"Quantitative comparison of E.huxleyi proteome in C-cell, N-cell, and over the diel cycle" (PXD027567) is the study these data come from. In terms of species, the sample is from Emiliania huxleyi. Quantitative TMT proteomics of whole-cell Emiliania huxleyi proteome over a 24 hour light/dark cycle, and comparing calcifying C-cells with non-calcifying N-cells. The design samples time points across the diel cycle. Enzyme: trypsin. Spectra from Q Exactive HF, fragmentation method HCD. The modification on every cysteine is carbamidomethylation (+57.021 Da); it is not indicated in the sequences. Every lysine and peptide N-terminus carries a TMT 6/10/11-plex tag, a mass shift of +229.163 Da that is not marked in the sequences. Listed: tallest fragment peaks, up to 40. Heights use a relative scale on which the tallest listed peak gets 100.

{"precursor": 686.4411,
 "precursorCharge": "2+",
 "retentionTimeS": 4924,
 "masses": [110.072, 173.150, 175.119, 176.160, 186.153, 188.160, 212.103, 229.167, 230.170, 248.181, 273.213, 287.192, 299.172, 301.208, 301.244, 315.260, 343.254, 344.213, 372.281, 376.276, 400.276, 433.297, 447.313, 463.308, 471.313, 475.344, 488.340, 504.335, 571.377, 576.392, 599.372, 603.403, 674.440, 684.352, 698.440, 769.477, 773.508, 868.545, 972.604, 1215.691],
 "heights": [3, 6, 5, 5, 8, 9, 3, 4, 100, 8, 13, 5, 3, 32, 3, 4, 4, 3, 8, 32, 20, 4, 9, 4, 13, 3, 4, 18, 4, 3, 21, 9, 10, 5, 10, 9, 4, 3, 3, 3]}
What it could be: {"AVAQVAVGAK": 0.99}
Mods: only the fixed ones | Calculated monoisotopic mass: 1370.8651 Da | Mass error: +1.8 ppm | Backbone bonds with an ion: 9 of 9 | Residues whose order the peaks leave open: none
Peak assignments: y1 at 376.276, y2 at 447.313, y3 at 504.335, y4 at 603.403, y5 at 674.440, y6 at 773.508, y8 at 972.604, b1 at 301.208, b2 at 400.276, b3 at 471.313, b4 at 599.372, b5 at 698.440, b6 at 769.477, b7 at 868.545, a1 at 273.213, a2 at 372.281, a4 at 571.377, int(VAQ) at 299.172, intact tag at 230.170